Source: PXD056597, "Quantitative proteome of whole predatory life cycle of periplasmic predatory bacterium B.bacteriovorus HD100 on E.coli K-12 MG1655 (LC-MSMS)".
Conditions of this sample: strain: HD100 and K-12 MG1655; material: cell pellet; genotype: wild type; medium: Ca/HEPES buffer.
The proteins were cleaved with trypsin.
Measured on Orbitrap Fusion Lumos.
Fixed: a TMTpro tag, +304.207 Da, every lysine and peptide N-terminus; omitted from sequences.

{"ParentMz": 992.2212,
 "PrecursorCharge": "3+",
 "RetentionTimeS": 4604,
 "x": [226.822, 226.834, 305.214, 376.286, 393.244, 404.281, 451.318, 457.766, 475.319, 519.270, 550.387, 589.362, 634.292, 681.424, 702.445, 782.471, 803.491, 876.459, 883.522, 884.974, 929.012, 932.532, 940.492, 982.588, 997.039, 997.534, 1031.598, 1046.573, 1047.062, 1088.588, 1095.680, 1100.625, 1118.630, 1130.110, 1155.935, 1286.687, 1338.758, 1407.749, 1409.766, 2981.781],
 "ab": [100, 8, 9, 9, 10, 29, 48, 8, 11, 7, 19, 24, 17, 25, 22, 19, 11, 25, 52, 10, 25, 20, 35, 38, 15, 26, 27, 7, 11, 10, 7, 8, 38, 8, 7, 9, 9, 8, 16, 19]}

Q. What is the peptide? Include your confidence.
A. VANLTEVSPGINHDQIVTTMVK
Confidence in the match: 0.99
Alternatives: -

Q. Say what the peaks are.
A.
  305.21 tag ion
  376.29 a1+
  404.28 b1+
  451.32 y1+
  475.32 b2+
  519.27 PGINH internal
  550.39 y2+
  589.36 b3+
  634.29 PGINHD internal
  681.42 y3+
  702.45 b4+
  782.47 y4+
  803.49 b5+
  876.46 b14++
  883.52 y5+
  929.01 y14++
  932.53 b6+
  940.49 b15++
  982.59 y6+
  997.04 b16++
  997.53 b16++ iso1
  1031.60 b7+
  1046.57 b17++
  1088.59 b18-NH3++
  1095.68 y7+
  1100.63 b8-H2O+
  1118.63 b8+
  1338.76 y9+